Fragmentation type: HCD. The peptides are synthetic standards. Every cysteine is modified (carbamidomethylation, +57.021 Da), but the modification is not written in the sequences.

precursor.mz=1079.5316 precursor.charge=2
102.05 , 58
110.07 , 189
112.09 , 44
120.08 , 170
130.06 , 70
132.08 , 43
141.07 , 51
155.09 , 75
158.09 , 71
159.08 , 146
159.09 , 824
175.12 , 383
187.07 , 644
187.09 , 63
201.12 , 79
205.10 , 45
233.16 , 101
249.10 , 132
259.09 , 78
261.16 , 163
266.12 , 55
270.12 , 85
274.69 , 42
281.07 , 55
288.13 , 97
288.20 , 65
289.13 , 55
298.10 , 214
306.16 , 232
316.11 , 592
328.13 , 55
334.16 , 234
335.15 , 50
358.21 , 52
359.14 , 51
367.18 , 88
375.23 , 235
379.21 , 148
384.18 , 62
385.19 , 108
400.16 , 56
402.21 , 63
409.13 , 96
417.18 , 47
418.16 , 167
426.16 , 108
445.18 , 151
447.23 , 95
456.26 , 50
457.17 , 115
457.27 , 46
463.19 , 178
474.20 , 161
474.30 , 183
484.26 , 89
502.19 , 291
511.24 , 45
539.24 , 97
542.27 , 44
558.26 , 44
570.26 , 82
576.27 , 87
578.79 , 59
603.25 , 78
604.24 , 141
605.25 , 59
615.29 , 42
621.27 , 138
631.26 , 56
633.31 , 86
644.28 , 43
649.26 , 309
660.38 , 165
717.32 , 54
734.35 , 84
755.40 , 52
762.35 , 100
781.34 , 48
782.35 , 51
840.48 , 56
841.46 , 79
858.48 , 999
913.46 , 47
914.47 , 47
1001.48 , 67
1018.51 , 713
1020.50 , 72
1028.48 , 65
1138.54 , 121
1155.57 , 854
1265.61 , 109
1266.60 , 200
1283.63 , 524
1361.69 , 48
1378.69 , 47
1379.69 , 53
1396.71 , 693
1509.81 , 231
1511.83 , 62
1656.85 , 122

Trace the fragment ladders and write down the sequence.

The precursor at m/z 1079.5316, charge 2+, has a neutral mass of 2157.049 Da.

y ladder (C-terminus first), start = water + proton (19.018):
y1 175.12: +156.10 = R
y2 288.20: +113.08 = L/I
y3 375.23: +87.03 = S
y4 474.30: +99.07 = V
y5 660.38: +186.08 = W
y7 858.48: +198.10 = a gap that may be P + T (this step gives no order)
y8 1018.51: +160.03 = C(+57.02)
y9 1155.57: +137.06 = H
y10 1283.63: +128.06 = Q
y11 1396.71: +113.08 = L/I
y12 1509.81: +113.10 = L/I
Intact peptide (MH+) less the final y ion: 648.25 = a gap, not read here

b series, N-terminal residue first, counted from a proton (1.007):
b? 187.07: +186.06 = a gap that may be W, or A + D, or E + G (this step gives no order)
b? 316.11: +129.04 = E
b? 502.19: +186.08 = W
b? 649.26: +147.07 = F
b? 762.35: +113.09 = L/I

Putting the steps together: <186.06>EWFLLQHC<198.10>WVSLR. This is not a full sequence. Leu and Ile weigh the same, so both are written L.

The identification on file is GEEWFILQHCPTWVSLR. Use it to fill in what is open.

GE weighs 186.064, for the gap of 186.06.
PT weighs 198.100, for the gap of 198.10.
Peptide mass: 2157.047 Da (calculated).

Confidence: 0.99
Ions assigned: 102.05: imm. E, 110.07: imm. H, 112.09: imm. R-NH3, 120.08: imm. F, 158.09: y1-NH3, 159.08: a2, 159.09: imm. W, 175.12: y1, 187.07: b2, 201.12: internal SL, 233.16: internal FI-CO, 259.09: internal EE, 261.16: internal FI, 266.12: internal QH, 270.12: internal TW-H2O, 288.13: internal TW, 288.20: y2, 298.10: b3-H2O, 306.16: internal WF-CO, 316.11: b3, 334.16: internal WF, 358.21: y3-NH3, 359.14: internal CPT, 367.18: internal PTW-H2O, 375.23: y3, 379.21: internal LQH, 385.19: internal PTW, 426.16: internal QHC, 457.27: y4-NH3, 474.20: a4, 474.30: y4, 484.26: internal PTWV, 502.19: b4, 539.24: internal LQHC, 621.27: a5, 633.31: y10-H2O²⁺, 649.26: b5, 660.38: y5, 734.35: a6, 755.40: y12²⁺, 762.35: b6, 840.48: y7-H2O, 841.46: y7-NH3, 858.48: y7, 913.46: y14-NH3²⁺, 1001.48: y8-NH3, 1018.51: y8, 1138.54: y9-NH3, 1155.57: y9, 1265.61: y10-H2O, 1266.60: y10-NH3, 1283.63: y10, 1378.69: y11-H2O, 1379.69: y11-NH3, 1396.71: y11, 1509.81: y12, 1656.85: y13